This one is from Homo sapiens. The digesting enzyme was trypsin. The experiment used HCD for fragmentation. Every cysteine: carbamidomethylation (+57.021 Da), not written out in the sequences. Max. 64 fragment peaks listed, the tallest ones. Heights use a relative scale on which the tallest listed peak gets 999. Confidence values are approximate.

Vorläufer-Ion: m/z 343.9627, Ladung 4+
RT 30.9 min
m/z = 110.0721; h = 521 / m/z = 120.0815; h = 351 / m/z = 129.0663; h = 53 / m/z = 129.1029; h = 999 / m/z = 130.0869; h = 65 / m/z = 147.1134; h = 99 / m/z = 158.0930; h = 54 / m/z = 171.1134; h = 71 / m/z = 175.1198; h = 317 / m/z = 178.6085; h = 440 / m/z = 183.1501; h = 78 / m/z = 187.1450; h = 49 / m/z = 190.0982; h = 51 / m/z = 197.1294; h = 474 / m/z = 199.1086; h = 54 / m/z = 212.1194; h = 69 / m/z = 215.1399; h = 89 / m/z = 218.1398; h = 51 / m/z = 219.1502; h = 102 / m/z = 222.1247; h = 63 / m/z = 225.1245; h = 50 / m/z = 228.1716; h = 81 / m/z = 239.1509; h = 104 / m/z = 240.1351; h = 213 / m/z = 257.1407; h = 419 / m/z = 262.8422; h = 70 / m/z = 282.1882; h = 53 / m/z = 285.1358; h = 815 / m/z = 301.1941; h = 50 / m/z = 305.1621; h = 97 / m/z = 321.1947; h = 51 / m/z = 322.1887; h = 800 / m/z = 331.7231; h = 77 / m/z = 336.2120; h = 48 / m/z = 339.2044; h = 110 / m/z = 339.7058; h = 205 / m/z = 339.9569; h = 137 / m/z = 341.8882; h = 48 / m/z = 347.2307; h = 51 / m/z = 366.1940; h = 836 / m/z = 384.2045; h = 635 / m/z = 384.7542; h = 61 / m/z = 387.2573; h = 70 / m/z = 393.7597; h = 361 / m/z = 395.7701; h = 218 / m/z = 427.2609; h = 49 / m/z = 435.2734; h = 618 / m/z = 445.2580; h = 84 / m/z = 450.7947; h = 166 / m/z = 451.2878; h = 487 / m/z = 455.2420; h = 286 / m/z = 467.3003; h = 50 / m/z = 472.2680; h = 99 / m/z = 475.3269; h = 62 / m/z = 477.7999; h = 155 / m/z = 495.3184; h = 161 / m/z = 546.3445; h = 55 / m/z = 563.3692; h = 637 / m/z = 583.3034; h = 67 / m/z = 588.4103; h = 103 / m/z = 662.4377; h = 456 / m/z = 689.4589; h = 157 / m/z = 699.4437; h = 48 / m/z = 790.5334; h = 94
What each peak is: 110.0721 imm H, 120.0815 imm F, 158.0930 y1-NH3, 171.1134 internal VA, 175.1198 y1, 218.1398 y3^2+, 228.1716 internal KV, 257.1407 a2, 282.1882 y4^2+, 285.1358 b2, 305.1621 y2-NH3, 322.1887 y2, 331.7231 y5^2+, 339.7058 precursor-NH3^4+, 339.9569 precursor-NH3^4+ M+1, 366.1940 b3-H2O, 384.2045 b3, 387.2573 y6-NH3^2+, 395.7701 y6^2+, 435.2734 y3, 451.2878 y7-NH3^2+, 455.2420 b4, 495.3184 y8^2+, 546.3445 y4-NH3, 563.3692 y4, 583.3034 b5, 662.4377 y5, 790.5334 y6
Peptide: HFVAQKVKLFR (high)
Theoretical neutral mass: 1371.8139 Da | Bond coverage: 9 of 10 | Protein match: Phosphatidylinositol 5-phosphate 4-kinase type-2 alpha (PIP4K2A, P48426) | Organism: Homo sapiens | Order taken from the database: H1-F2